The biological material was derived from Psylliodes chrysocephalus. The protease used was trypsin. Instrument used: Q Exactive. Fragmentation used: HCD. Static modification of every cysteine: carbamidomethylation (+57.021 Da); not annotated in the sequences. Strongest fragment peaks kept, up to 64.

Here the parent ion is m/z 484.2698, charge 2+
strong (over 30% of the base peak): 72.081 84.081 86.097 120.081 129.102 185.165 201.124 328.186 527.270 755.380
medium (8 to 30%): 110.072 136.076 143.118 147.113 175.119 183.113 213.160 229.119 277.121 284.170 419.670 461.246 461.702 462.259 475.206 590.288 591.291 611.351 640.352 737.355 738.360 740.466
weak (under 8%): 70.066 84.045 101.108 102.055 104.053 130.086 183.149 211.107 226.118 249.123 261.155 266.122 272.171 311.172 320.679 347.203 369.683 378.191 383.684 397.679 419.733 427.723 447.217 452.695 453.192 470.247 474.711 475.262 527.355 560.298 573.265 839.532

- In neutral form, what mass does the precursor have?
  Taking the proton mass 1.00728 off the m/z and then multiplying by 2 gives 966.525 Da.

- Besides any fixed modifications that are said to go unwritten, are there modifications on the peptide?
  None to report.

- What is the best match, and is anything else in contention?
  LVDLGSAHR, probability 99%

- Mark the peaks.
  [(72.081, "V immonium"), (86.097, "L/I immonium"), (110.072, "H immonium"), (175.119, "y1"), (185.165, "a2"), (201.124, "internal DL-CO"), (213.160, "b2"), (229.119, "internal DL"), (320.679, "y6++"), (328.186, "b3"), (369.683, "y7-NH3++"), (378.191, "y7++"), (427.723, "y8++"), (470.247, "y4"), (475.262, "parent-H2O++"), (527.270, "y5"), (640.352, "y6"), (738.360, "y7-NH3"), (755.380, "y7")]

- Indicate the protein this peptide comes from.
  Obscurin (PSYICH_LOCUS8494, A0A9P0GFX6), residues 4261 to 4269.

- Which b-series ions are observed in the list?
  b2 and b3.